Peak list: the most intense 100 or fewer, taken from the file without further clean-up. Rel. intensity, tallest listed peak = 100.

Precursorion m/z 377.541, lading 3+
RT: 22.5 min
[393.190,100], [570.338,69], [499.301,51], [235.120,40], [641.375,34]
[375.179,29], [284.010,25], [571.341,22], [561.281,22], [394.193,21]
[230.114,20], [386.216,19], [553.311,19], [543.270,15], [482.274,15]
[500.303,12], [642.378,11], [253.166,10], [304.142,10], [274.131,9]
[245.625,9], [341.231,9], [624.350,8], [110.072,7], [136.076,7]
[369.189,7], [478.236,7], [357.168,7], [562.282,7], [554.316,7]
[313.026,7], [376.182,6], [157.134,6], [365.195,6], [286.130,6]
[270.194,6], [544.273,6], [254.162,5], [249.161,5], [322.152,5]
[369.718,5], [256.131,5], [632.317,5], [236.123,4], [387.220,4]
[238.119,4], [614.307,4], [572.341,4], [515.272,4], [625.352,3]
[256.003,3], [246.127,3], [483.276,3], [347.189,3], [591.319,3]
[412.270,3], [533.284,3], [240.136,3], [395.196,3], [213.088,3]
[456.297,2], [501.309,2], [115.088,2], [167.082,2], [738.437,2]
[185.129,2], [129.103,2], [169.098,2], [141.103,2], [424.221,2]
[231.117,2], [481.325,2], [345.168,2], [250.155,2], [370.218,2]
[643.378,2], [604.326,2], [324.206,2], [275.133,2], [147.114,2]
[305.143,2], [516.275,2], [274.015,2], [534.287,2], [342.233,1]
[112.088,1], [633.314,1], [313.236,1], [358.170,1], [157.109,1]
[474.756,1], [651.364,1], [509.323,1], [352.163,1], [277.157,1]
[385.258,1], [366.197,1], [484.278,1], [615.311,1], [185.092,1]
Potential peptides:
1. HPSAPAALRPN (0.99)
Formula: C49H79N17O14
Taxon: Homo sapiens
Ion assignments: 110.072 -> imm(H); 112.088 -> imm(R-NH3); 141.103 -> int. AP-CO; 157.134 -> int. AL-CO; 167.082 -> int. PS-H2O; 169.098 -> int. AP; 185.092 -> int. PS; 185.129 -> int. AL; 213.088 -> y2-NH3; 230.114 -> y2; 231.117 -> y2 iso1; 235.120 -> b2; 236.123 -> b2 iso1; 238.119 -> int. PSA-H2O; 240.136 -> int. APA; 245.625 -> b5^2+; 246.127 -> b5^2+ iso1; 250.155 -> y4^2+; 254.162 -> int. RP; 256.131 -> int. PSA; 270.194 -> int. LR; 277.157 -> y5-NH3^2+; 304.142 -> b3-H2O; 305.143 -> b3-H2O iso1; 322.152 -> b3; 341.231 -> int. ALR; 342.233 -> int. ALR iso1; 365.195 -> a4; 366.197 -> a4 iso1; 369.189 -> y3-NH3; 369.718 -> y7^2+; 370.218 -> y7^2+ iso1; 375.179 -> b4-H2O; 376.182 -> b4-H2O iso1; 386.216 -> y3; 387.220 -> y3 iso1; 393.190 -> b4; 394.193 -> b4 iso1; 395.196 -> b4 iso2; 412.270 -> int. AALR; 424.221 -> int. PSAPA; 482.274 -> y4-NH3; 483.276 -> y4-NH3 iso1; 484.278 -> y4-NH3 iso2; 499.301 -> y4; 500.303 -> y4 iso1; 501.309 -> y4 iso2; 509.323 -> int. PAALR; 533.284 -> a6; 534.287 -> a6 iso1; 543.270 -> b6-H2O; 544.273 -> b6-H2O iso1; 553.311 -> y5-NH3; 554.316 -> y5-NH3 iso1; 561.281 -> b6; 562.282 -> b6 iso1; 570.338 -> y5; 571.341 -> y5 iso1; 572.341 -> y5 iso2; 604.326 -> a7; 614.307 -> b7-H2O; 615.311 -> b7-H2O iso1; 624.350 -> y6-NH3; 625.352 -> y6-NH3 iso1; 632.317 -> b7; 641.375 -> y6; 642.378 -> y6 iso1; 643.378 -> y6 iso2

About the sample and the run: Sample species: Homo sapiens. For these spectra the fragmentation method was HCD.